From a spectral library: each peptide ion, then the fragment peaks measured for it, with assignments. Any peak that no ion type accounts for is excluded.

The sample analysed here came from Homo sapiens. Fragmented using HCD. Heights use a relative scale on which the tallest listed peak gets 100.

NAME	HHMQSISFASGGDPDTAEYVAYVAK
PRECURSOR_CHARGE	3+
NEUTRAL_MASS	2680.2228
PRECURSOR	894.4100
| MZ | Abund | label |
| :-: | :-: | :-: |
| 120.081 | 46 | imm. F |
| 129.102 | 9 | y1-H2O |
| 147.112 | 12 | y1 |
| 202.082 | 9 | internal SGG |
| 213.087 | 30 | internal DP |
| 218.150 | 31 | y2 |
| 230.077 | 9 | internal GGD |
| 235.108 | 13 | internal SF |
| 275.125 | 30 | b2 |
| 296.124 | 12 | internal PDT-H2O |
| 306.144 | 10 | internal SFA |
| 314.134 | 24 | internal PDT |
| 317.109 | 41 | internal SGGD |
| 317.218 | 27 | y3 |
| 334.176 | 9 | internal YVA |
| 385.171 | 10 | internal PDTA |
| 402.184 | 48 | b7-H2O^2 |
| 406.164 | 10 | b3 |
| 411.191 | 19 | b7^2 |
| 475.718 | 41 | b8-H2O^2 |
| 480.281 | 27 | y4 |
| 484.724 | 14 | b8^2 |
| 514.214 | 18 | internal PDTAE |
| 520.242 | 27 | b9^2 |
| 534.222 | 22 | b4 |
| 551.318 | 44 | y5 |
| 563.760 | 11 | b10^2 |
| 603.245 | 12 | b5-H2O |
| 621.258 | 18 | b5 |
| 650.387 | 27 | y6 |
| 654.825 | 29 | y12-H2O^2 |
| 663.831 | 79 | y12^2 |
| 677.278 | 14 | internal PDTAEY |
| 678.288 | 18 | b13^2 |
| 716.329 | 30 | b6-H2O |
| 734.338 | 40 | b6 |
| 803.360 | 53 | b7-H2O |
| 813.452 | 45 | y7 |
| 821.370 | 36 | b7 |
| 942.491 | 46 | y8 |
| 950.428 | 21 | b8-H2O |
| 968.439 | 29 | b8 |
| 1013.529 | 45 | y9 |
| 1039.477 | 47 | b9 |
| 1108.498 | 11 | b10-H2O |
| 1109.508 | 12 | b10-H2O M+1 |
| 1114.576 | 36 | y10 |
| 1126.510 | 12 | b10 |
| 1229.600 | 23 | y11 |
| 1240.549 | 10 | b12 |
| 1326.657 | 100 | y12 |
| 1355.577 | 64 | b13 |
| 1555.714 | 10 | y15 |
Conf.: 99%

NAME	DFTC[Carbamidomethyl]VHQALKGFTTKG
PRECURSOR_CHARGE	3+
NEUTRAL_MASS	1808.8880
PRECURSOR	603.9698
| MZ | Abund | label |
| :-: | :-: | :-: |
| 101.071 | 6 | imm. Q |
| 110.072 | 18 | imm. H |
| 120.081 | 62 | imm. F |
| 157.133 | 6 | internal AL-CO |
| 185.129 | 4 | internal AL |
| 235.108 | 100 | a2 |
| 237.135 | 2 | internal VH |
| 262.085 | 6 | internal TC[Carbamidomethyl] |
| 263.102 | 15 | b2 |
| 266.124 | 5 | internal HQ |
| 364.150 | 4 | b3 |
| 397.165 | 5 | internal C[Carbamidomethyl]VH |
| 498.212 | 5 | internal TC[Carbamidomethyl]VH |
| 553.297 | 11 | y5 |
| 594.331 | 12 | y11^2 |
| 643.865 | 7 | y12^2 |
| 723.878 | 17 | y13^2 |
| 738.417 | 6 | y7 |
| 765.393 | 8 | y14-H2O^2 |
| 774.404 | 36 | y14^2 |
| 851.499 | 5 | y8 |
| 922.537 | 10 | y9 |
| 1033.569 | 5 | y10-NH3 |
| 1050.594 | 8 | y10 |
| 1187.656 | 5 | y11 |
Conf.: 99%

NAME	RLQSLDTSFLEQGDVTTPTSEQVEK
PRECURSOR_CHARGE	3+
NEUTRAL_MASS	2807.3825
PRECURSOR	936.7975
| MZ | Abund | label |
| :-: | :-: | :-: |
| 120.081 | 13 | imm. F |
| 129.103 | 20 | y1-H2O |
| 242.150 | 35 | internal LQ |
| 301.114 | 12 | internal QGD |
| 311.172 | 9 | internal LQS-H2O |
| 329.182 | 13 | internal LQS |
| 459.231 | 17 | y8^2 |
| 503.283 | 9 | y4 |
| 543.241 | 9 | internal PTSEQ |
| 598.367 | 9 | b5 |
| 642.310 | 9 | internal PTSEQV |
| 713.394 | 17 | b6 |
| 719.359 | 9 | y6 |
| 883.454 | 10 | b8-H2O |
| 901.481 | 16 | b8 |
| 917.458 | 100 | y8 |
| 1018.511 | 31 | y9 |
| 1048.546 | 34 | b9 |
| 1119.552 | 54 | y10 |
| 1161.625 | 26 | b10 |
| 1218.626 | 14 | y11 |
| 1290.673 | 26 | b11 |
| 1333.656 | 9 | y12 |
| 1390.666 | 20 | y13 |
| 1418.744 | 9 | b12 |
Conf.: 99%